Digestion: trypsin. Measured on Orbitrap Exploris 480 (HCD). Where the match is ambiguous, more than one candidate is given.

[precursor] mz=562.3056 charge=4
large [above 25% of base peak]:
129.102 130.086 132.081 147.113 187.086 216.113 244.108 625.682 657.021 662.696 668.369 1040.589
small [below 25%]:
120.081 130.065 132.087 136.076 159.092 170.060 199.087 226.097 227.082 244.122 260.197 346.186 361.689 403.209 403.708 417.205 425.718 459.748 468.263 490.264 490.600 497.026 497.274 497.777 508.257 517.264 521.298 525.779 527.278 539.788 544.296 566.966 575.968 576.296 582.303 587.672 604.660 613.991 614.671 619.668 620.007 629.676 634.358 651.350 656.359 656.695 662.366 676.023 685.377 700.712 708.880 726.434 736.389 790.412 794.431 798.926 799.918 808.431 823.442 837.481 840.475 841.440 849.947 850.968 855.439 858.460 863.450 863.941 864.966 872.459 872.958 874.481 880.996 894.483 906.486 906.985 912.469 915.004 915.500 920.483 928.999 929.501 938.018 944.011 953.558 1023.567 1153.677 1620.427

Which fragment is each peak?
120.081 imm F, 129.102 y1-H2O, 130.086 y1-NH3, 136.076 imm Y, 147.113 y1, 159.092 imm W, 216.113 a2, 226.097 b2-H2O, 244.108 b2, 260.197 y2, 521.298 int. IRHN, 587.672 y14 3+, 613.991 b15 3+, 625.682 y15 3+, 634.358 y10 2+, 668.369 y16 3+, 700.712 b17 3+, 726.434 y5, 823.442 y6-NH3, 837.481 y13 2+, 840.475 y6, 880.996 y14 2+, 920.483 b15 2+, 928.999 y15-H2O 2+, 929.501 y15-NH3 2+, 938.018 y15 2+, 953.558 y7, 1023.567 y8-NH3, 1040.589 y8, 1153.677 y9

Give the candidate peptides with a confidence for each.
GWQNSIRHNLSLNRYFIK
Confidence: firm
Close rivals: -

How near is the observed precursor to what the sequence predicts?
m/z (calc) = 562.3040; error = +2.9 ppm.

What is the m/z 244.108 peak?
The peak at m/z 244.108 belongs to b2, i.e. the first 2 residues (GW), charge 1+.